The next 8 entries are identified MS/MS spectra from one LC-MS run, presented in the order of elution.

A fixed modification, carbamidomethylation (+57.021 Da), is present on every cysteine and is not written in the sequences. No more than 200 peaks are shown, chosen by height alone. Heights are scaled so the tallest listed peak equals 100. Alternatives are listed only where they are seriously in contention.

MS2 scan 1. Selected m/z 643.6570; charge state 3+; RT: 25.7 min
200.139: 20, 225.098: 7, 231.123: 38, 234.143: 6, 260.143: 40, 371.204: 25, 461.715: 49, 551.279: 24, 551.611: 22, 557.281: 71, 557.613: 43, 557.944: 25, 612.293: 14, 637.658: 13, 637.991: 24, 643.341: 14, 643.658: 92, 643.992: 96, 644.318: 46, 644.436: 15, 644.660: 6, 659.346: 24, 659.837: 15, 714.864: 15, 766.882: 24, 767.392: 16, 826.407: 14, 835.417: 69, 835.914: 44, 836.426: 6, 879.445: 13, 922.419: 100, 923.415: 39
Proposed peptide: MKHSQPVAKPAHMDHSK - probable, 90%
Chemical formula: C82H133N27O23S2
From protein: Copper resistance protein B (copB-II, Q88C04)
Residues: 78-94
Stretches of unproven order: M1-K2, S4-Q5, P6-A8, P10-D14, S16-K17
Assignments:
int(AK): 200.139
int(HS): 225.098
y2: 234.143
b2: 260.143
y3: 371.204
y8^2: 461.715
y15^3: 557.281
y15^3 13C: 557.613
y15^3 13C2: 557.944
b5: 612.293
precursor-H2O^3: 637.658
precursor-NH3^3: 637.991
precursor^3: 643.658
precursor^3 13C: 643.992
y12^2: 659.346
y13-NH3^2: 714.864
y14^2: 766.882
y15-H2O^2: 826.407
y15^2: 835.417
y15^2 13C: 835.914
b8: 879.445
y8: 922.419
y8 13C: 923.415

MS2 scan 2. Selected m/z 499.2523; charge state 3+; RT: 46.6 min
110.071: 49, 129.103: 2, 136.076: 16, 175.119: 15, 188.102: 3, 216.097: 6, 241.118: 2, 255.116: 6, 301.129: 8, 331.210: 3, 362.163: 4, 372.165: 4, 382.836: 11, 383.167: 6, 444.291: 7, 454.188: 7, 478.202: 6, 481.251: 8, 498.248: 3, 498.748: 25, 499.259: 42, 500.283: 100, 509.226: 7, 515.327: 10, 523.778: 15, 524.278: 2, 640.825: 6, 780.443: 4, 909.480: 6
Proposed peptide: NTAYHEAGHAIVGR - secure, 99%
Chemical formula: C64H98N22O20
From protein: ATP-dependent zinc metalloprotease FtsH (ftsH, Q88DV1)
Residues: 415-428
Stretches of unproven order: N1-T2, A3-Y4, A7-H9, V12-G13
Assignments:
imm(H): 110.071
imm(Y): 136.076
y1: 175.119
a2: 188.102
b2: 216.097
int(YH): 301.129
y3: 331.210
int(AYH): 372.165
y4: 444.291
y5: 515.327
y10^2: 523.778
y10^2 13C: 524.278
y12^2: 640.825
y8: 780.443
y9: 909.480

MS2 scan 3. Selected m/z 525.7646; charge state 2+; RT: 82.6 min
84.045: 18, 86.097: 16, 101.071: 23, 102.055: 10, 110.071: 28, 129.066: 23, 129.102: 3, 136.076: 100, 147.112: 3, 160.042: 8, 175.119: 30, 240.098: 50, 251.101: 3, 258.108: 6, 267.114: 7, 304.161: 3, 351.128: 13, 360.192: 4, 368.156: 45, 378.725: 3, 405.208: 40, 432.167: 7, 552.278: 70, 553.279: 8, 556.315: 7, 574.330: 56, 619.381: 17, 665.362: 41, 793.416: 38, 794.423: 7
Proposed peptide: EQQLFTER - secure, 99%
Chemical formula: C45H71N13O16
From protein: Glycosyl transferase, group 2 family protein (PP_1792, Q88LY4)
Residues: 747-754
Stretches of unproven order: E1-Q2
Assignments:
imm(E-H2O): 84.045
imm(L/I): 86.097
imm(Q): 101.071
a1: 102.055
y1: 175.119
b2-H2O: 240.098
b2: 258.108
y2: 304.161
b3-H2O: 368.156
y3: 405.208
y4: 552.278
y4 13C: 553.279
y5: 665.362
y6: 793.416
y6 13C: 794.423

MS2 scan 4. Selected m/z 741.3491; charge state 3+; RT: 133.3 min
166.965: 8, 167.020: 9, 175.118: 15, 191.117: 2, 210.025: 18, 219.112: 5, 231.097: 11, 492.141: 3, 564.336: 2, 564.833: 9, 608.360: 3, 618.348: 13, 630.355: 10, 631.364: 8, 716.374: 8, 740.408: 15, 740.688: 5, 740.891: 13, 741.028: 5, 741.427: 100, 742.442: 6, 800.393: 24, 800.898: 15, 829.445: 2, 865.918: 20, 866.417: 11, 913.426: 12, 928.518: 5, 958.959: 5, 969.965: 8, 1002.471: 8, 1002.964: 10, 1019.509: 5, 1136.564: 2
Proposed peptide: FASWMGGDRDGNPNVTAAVTR - probable, 90%
Chemical formula: C94H144N30O31S
From protein: Phosphoenolpyruvate carboxylase (ppc, Q88MR4)
Residues: 244-264
Stretches of unproven order: F1-A2, G6-N12, P13-V15, T16-T20
Assignments:
y1: 175.118
a2: 191.117
b2: 219.112
y6: 618.348
y16^2: 800.393
y16^2 13C: 800.898
y17^2: 865.918
y17^2 13C: 866.417
y9: 928.518
y18^2: 958.959
y19^2: 1002.471
y19^2 13C: 1002.964

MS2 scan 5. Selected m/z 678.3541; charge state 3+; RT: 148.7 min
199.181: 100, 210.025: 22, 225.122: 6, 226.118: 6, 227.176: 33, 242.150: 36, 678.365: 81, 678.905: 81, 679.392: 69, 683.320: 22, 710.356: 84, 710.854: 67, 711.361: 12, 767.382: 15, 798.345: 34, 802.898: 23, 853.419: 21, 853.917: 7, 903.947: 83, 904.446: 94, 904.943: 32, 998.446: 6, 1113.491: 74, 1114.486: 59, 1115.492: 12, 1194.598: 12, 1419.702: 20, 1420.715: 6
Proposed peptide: LLTTANPQADKDMQLFAR - probable, 90%
Chemical formula: C88H145N25O28S
From protein: Biotin synthase (bioB, Q88QX2)
Residues: 296-313
Stretches of unproven order: P7-Q8, A9-R18
Assignments:
a2: 199.181
int(PQ): 226.118
b2: 227.176
int(QL): 242.150
y12^2: 710.356
y12^2 13C: 710.854
y12^2 13C2: 711.361
y13^2: 767.382
y14^2: 802.898
y15^2: 853.419
y15^2 13C: 853.917
y16^2: 903.947
y16^2 13C: 904.446
y16^2 13C2: 904.943
y10: 1194.598
y12: 1419.702
y12 13C: 1420.715

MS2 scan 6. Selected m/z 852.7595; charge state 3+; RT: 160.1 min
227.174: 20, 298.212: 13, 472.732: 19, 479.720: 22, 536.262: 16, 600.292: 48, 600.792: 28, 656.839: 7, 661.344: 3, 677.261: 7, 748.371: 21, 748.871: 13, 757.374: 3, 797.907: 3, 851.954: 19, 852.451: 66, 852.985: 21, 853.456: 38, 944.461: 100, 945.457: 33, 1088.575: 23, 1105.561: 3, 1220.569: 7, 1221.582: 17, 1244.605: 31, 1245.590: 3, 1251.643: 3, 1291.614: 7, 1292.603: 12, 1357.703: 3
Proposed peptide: HDASEHPLALQLGGSVPADLAACAR - probable, 90%
Chemical formula: C108H174N34O36S
From protein: tRNA-dihydrouridine(20/20a) synthase (dusA, Q88KX0)
Residues: 67-91
Stretches of unproven order: H1-H6, P7-A9, G13-S15, P17-D19, L20-R25
Assignments:
int(LAL): 298.212
y9^2: 472.732
b9^2: 479.720
b10^2: 536.262
b11^2: 600.292
b11^2 13C: 600.792
b12^2: 656.839
y6: 661.344
b6: 677.261
b15-H2O^2: 748.371
b15-H2O^2 13C: 748.871
b15^2: 757.374
b16-H2O^2: 797.907
y9: 944.461
y9 13C: 945.457
y13: 1244.605
y14: 1357.703

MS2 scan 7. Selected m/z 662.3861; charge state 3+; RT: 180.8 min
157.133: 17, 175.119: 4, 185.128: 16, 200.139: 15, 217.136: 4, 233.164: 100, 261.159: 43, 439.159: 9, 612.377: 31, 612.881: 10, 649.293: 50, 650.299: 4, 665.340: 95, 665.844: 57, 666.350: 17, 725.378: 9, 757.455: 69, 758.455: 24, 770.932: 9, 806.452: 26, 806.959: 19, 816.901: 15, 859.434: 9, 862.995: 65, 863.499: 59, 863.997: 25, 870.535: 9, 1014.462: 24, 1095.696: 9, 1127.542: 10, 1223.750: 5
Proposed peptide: FILATTDPQKLPATILSR - probable, 90%
Chemical formula: C91H153N23O26
From protein: DNA polymerase III subunit gamma/tau (dnaX, Q88F30)
Residues: 152-169
Stretches of unproven order: F1-I2, T5-D7, P8-K10, P12-S17
Assignments:
int(LA-CO): 157.133
y1: 175.119
int(LA): 185.128
a2: 233.164
b2: 261.159
y11^2: 612.377
y11^2 13C: 612.881
y7: 757.455
y7 13C: 758.455
y14^2: 770.932
y15^2: 806.452
y15^2 13C: 806.959
y16^2: 862.995
y16^2 13C: 863.499
y16^2 13C2: 863.997
y8: 870.535
y11: 1223.750

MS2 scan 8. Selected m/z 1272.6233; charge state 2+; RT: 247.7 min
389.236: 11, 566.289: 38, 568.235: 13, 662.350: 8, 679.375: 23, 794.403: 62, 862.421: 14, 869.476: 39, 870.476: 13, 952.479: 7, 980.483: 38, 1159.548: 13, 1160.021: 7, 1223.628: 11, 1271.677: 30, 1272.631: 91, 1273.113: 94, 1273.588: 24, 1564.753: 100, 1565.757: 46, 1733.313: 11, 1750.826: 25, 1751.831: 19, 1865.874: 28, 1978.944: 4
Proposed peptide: LISHDIDWPEDFTIAECLLEK - probable, 90%
Chemical formula: C115H174N26O37S
From protein: Acylneuraminate cytidylyltransferase (PP_1790, Q88LY6)
Residues: 206-226
Stretches of unproven order: S3-D5, P9-D11, F12-I14, A15-E16, C17-L18, L19-K21
Assignments:
y3: 389.236
b5: 566.289
y5: 662.350
b6: 679.375
b7: 794.403
y7: 862.421
a8: 952.479
b8: 980.483
y19^2: 1159.548
y10: 1223.628
y13: 1564.753
y13 13C: 1565.757
y14: 1750.826
y14 13C: 1751.831
y15: 1865.874
y16: 1978.944

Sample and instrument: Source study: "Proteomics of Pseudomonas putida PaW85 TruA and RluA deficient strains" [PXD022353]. Biological source: Pseudomonas putida KT2440. Recorded for this sample: strain: PaW85 (KT2440 isogenic); material: whole cells; genotype: wild type; medium: M9 glucose + casamino acids; time: mid-log phase. Cleavage enzyme: trypsin. Acquisition instrument: LTQ Orbitrap XL.